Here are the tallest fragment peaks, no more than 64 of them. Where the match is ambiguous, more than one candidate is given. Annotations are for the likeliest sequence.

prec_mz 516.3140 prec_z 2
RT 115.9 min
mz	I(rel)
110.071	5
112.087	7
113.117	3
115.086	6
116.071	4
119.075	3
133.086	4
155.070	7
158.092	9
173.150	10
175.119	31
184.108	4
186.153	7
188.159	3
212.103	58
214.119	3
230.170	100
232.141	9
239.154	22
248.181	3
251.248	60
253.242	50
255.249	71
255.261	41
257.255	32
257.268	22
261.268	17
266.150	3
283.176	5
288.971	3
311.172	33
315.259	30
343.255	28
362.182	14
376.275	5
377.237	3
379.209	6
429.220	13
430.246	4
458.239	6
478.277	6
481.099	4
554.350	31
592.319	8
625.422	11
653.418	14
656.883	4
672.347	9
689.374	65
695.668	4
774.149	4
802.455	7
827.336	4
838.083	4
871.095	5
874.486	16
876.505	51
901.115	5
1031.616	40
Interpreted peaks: 175.119 y1; 232.141 y2; 379.209 y3; 478.277 y4; 592.319 y5; 689.374 y6; 343.255 b1; 554.350 b3; 653.418 b4; 158.092 y1-NH3; 362.182 y3-NH3; 672.347 y6-NH3; 315.259 a1; 625.422 a4; 1031.616 prec; 311.172 internal PNV; 458.239 internal PNVF; 112.087 Imm-R-NH3; 230.170 tag ion
Best match: (+229.16)-LPNVFGR
Assignment confidence: 0.99
Modifications: a TMT 6/10/11-plex tag on the N-terminus; Elemental formula: C45[13C]4H79N12[15N]O11; Matched intensity: 44%; Bond coverage: 6 of 6; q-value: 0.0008; Source protein: Sorting and assembly machinery component 50 homolog, like (A0A3Q2EJB6); Organism: Cyprinodon variegatus; Measured neutral mass: 1030.613 Da; Order not fixed by the main ion series: none

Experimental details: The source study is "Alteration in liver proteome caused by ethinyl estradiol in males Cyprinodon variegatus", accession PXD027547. The sample originates from Cyprinodon variegatus. Sample conditions: run type: fraction series; material: liver; sex: male; TMT mix: 5 ethinyl estradiol 100 ng/L pools and 5 solvent control (DMSO) pools; time: 7 days exposure. The sample was digested using trypsin. Tandem mass spectra were obtained on LTQ Orbitrap Elite.